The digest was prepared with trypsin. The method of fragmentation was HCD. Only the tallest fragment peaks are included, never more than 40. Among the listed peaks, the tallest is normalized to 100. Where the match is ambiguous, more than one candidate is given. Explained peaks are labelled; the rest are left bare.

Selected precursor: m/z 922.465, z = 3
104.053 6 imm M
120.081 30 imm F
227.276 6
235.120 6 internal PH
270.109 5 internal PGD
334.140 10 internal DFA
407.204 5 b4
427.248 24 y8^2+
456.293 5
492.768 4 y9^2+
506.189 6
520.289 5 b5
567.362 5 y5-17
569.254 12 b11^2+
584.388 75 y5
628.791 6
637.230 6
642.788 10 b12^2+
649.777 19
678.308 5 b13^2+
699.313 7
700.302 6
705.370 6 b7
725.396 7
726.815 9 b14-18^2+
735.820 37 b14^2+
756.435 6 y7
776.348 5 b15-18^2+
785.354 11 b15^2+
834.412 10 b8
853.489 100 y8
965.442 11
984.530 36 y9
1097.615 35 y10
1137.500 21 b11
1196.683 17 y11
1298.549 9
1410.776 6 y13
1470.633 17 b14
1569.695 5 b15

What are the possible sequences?
1. ATPHINAEMGDFADVVLMPGDPLRAK [almost certain]

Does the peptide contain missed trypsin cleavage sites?
The chain stayed uncut after R24, which makes 1.

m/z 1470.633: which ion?
m/z 1470.633 is labelled b14, which refers to the first 14 residues (ATPHINAEMGDFAD), charge 1+.